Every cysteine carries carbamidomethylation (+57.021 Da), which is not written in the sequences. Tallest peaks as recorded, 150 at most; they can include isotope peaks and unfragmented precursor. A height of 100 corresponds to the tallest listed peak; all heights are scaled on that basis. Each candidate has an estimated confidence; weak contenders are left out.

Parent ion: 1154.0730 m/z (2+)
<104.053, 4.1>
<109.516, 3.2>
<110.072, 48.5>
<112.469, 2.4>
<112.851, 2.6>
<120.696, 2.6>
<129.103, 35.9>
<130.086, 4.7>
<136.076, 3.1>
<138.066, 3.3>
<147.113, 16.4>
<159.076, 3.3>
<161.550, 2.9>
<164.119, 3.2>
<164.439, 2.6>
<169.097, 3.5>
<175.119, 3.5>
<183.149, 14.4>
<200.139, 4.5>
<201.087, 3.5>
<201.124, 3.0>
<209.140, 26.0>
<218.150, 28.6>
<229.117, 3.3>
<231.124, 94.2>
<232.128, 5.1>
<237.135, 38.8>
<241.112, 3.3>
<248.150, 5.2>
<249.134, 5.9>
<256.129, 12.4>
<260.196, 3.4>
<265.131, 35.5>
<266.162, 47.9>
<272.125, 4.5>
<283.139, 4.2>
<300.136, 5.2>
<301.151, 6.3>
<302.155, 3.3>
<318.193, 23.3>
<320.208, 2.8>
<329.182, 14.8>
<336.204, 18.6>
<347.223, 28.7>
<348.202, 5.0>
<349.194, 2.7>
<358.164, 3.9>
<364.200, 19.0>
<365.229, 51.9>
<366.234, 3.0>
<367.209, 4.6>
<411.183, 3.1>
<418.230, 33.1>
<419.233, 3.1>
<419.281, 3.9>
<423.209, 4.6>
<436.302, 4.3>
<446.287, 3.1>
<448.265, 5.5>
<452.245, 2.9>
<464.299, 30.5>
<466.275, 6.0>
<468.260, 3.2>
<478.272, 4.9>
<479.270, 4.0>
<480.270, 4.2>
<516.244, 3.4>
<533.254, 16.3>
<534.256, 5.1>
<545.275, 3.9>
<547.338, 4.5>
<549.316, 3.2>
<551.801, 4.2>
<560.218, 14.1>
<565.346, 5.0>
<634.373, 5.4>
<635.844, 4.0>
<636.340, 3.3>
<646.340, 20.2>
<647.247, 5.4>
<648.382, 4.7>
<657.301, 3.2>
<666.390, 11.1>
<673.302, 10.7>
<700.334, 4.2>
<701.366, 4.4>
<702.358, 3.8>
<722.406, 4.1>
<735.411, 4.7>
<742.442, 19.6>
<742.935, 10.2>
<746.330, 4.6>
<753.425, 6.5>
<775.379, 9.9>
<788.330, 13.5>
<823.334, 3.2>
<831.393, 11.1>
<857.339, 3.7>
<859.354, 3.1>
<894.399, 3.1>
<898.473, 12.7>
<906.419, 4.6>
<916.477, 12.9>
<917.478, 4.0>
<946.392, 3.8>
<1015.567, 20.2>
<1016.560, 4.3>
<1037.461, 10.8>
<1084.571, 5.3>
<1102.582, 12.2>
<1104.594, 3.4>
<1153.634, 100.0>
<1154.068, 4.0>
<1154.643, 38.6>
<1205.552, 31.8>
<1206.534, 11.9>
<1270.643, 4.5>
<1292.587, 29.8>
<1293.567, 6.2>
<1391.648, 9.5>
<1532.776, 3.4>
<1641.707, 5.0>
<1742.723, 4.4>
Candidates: {"KHVVTTSYVSPAMMELDAEAK": "high"}
PTMs: none; Formula: C100H163N25O33S2; Calculated monoisotopic mass: 2306.1287 Da; Intensity explained: 58%; From protein: Saccharopine dehydrogenase [NADP(+), L-glutamate-forming] (NCU03748, F5HDY3); Precursor neutral mass: 2306.131 Da
Fragment assignments: 365.229 b(3)+ | 110.072 Imm-H | 266.162 b(2)+ | 237.135 internal-HV | 129.103 y(1)-H2O+ | 418.230 y(4)+ | 1205.552 y(11)+ | 464.299 b(4)+ | 1292.587 y(12)+ | 347.223 b(3)-H2O+ | 218.150 y(2)+ | 209.140 internal-HV-CO | 1015.567 b(9)+ | 646.340 y(6)+ | 336.204 internal-HVV | 147.113 y(1)+ | 533.254 y(5)+ | 329.182 y(3)-H2O+ | 560.218 internal-PAMME | 916.477 b(8)+ | 898.473 b(8)-H2O+ | 256.129 internal-SPA | 1102.582 b(10)+ | 831.393 b(15)++ | 666.390 b(6)+ | 1037.461 y(9)+ | 673.302 internal-PAMMEL | 775.379 y(7)+ | 1391.648 y(13)+ | 753.425 b(7)+ | 249.134 b(2)-NH3+ | 1084.571 b(10)-H2O+ | 300.136 internal-PAM | 248.150 b(2)-H2O+ | 534.256 y(5)+ M+1 | 565.346 b(5)+ | 348.202 b(3)-NH3+ | 648.382 b(6)-H2O+ | 735.411 b(7)-H2O+ | 130.086 y(1)-NH3+ | 906.419 y(8)+ | 200.139 y(2)-H2O+ | 272.125 internal-AEA | 547.338 b(5)-H2O+ | 701.366 b(13)++ | 436.302 a(4)+ | 551.801 b(10)++ | 104.053 Imm-M | 917.478 b(8)+ M+1 | 1154.068 prec++ | 635.844 b(12)++ | 169.097 internal-PA | 201.087 internal-AE | 1532.776 b(14)+ | 636.340 b(12)++ M+1 | 229.117 internal-LD | 419.233 y(4)+ M+1 | 446.287 b(4)-H2O+ | 136.076 Imm-Y | 366.234 b(3)+ M+1 | 201.124 y(2)-NH3+

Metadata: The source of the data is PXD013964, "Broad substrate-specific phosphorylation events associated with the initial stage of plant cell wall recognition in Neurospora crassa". Organism of origin: Neurospora crassa. Conditions of this sample: strain: FGSC 2489; genotype: wild type; medium: Vogel's salts, pre-grown on 2% sucrose; treatment: D-galacturonic acid + L-rhamnose; dose: 1 mM each; time: 2 minute. The proteins underwent trypsin digestion. Tandem mass spectra were obtained on Q Exactive.